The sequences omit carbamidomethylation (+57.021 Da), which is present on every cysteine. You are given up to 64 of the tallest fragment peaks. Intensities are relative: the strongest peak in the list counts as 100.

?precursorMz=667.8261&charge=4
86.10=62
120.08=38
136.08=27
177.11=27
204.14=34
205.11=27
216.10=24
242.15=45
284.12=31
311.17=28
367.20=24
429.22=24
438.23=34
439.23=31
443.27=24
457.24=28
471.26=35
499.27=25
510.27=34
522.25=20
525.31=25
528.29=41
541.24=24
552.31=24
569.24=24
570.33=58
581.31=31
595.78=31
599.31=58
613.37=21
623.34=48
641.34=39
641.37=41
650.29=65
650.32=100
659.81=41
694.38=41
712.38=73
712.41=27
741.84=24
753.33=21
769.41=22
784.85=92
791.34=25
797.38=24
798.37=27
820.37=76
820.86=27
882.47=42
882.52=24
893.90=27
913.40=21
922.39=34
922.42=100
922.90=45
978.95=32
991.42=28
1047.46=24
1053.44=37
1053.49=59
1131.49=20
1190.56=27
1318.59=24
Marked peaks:
mz,ion
204.14,y2+ +GK
367.20,y3+ +Y
438.23,y4+ +A
650.32,y6+ +PD
797.38,y7+ +F
1053.49,y10+ +GAQ
1190.56,y11+ +H
595.78,y11++
659.81,y13++ +GA
784.85,y15++ +SY
820.37,y16++ +A
893.90,y17++ +F
922.42,y18++ +G
978.95,y19++ +L
242.15,b3+ +LGA
570.33,b7+
641.37,b8+ +A
712.41,b9+ +A
882.52,b11+ +LG
552.31,b7-H2O+
623.34,b8-H2O+
694.38,b9-H2O+
613.37,a8+
284.12,PDA internal
120.08,imm. F
Putative peptide: LGALSGAAALGFASYGAHGAQFPDAYGK [99%]
Calculated mass: 2667.3082 Da; Matched intensity: 47%; Cleavages seen: 16 of 27; Protein match: Transmembrane protein 256 (TMEM256, Q8N2U0); Taxon: Homo sapiens; Measured neutral mass: 2667.275 Da; Order not fixed by the main ion series: L1-A3, L4-A7, S14-Y15, G16-A17, G19-Q21, P23-D24, G27-K28

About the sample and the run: Sampled organism(s): Homo sapiens. Experimental condition: strain: induced pluripotent stem cell line 606A1, passage 46; material: cell lysate. Digestion of the proteins employed trypsin. Recorded on TripleTOF 5600.